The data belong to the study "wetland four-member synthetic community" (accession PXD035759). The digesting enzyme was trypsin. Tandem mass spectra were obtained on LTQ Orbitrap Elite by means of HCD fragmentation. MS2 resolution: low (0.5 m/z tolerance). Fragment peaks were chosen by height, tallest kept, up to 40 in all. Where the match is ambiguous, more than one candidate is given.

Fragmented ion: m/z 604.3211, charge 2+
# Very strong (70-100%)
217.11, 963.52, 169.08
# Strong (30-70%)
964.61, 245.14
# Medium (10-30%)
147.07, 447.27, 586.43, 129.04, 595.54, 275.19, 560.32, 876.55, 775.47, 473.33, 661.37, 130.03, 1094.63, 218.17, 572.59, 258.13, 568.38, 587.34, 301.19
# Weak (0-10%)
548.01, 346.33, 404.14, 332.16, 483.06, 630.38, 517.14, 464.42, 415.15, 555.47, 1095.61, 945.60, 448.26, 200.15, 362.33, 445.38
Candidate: LMSTNTITAKQ
Chance of being right: 99%
Also possible: -
Mods: none | Theoretical neutral mass: 1206.6278 Da | Mass error: -0.1 ppm | Matched intensity: 71% | Cleavages seen: 10 of 10 | Cleavage: one end was not made by the enzyme
Peak assignments:
m/z 217.11: a2
m/z 963.52: y9
m/z 964.61: y9 isotope
m/z 245.14: b2
m/z 147.07: y1
m/z 447.27: y4
m/z 129.04: y1-18
m/z 595.54: prec-18^2
m/z 275.19: y2
m/z 560.32: y5
m/z 876.55: y8
m/z 775.47: y7
m/z 473.33: y9-18^2
m/z 661.37: y6
m/z 1094.63: y10
m/z 258.13: y2-17
m/z 548.01: y10^2
m/z 346.33: y3
m/z 332.16: b3
m/z 630.38: b6-18
m/z 415.15: b4-18
m/z 1095.61: y10 isotope
m/z 945.60: y9-18
m/z 448.26: y4 isotope